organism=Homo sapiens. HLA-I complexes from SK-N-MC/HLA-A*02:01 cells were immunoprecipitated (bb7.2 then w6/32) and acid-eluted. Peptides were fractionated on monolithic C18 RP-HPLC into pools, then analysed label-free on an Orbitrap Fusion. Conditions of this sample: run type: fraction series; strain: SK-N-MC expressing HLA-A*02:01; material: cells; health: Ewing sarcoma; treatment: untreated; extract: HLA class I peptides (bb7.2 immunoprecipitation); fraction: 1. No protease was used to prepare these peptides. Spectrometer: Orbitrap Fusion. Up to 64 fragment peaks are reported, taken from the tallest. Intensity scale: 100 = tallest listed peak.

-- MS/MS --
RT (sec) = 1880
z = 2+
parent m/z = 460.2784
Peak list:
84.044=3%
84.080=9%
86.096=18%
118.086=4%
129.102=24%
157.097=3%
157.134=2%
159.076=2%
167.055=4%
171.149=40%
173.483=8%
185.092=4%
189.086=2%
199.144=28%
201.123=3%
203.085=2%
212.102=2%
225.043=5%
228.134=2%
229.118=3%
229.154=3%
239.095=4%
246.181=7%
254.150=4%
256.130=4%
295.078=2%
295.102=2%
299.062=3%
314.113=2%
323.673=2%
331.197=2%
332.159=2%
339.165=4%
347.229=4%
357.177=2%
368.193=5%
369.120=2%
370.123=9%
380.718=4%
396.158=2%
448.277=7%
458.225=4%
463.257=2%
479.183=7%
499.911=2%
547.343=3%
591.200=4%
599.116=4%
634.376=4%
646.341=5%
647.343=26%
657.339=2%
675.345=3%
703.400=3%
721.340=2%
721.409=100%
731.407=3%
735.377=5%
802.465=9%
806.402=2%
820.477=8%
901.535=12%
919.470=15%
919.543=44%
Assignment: VVSSVTTKV (confident, 99%)
Precursor error: +4.0 ppm; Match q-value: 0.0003
Peaks accounted for:
  84.080 imm. K-NH3
  118.086 y1
  171.149 a2
  199.144 b2
  201.123 internal VT
  229.154 y2-NH3
  246.181 y2
  331.197 internal TTK
  347.229 y3
  448.277 y4
  547.343 y5
  634.376 y6
  703.400 y7-H2O
  721.409 y7
  802.465 b8
  820.477 y8
  919.543 parent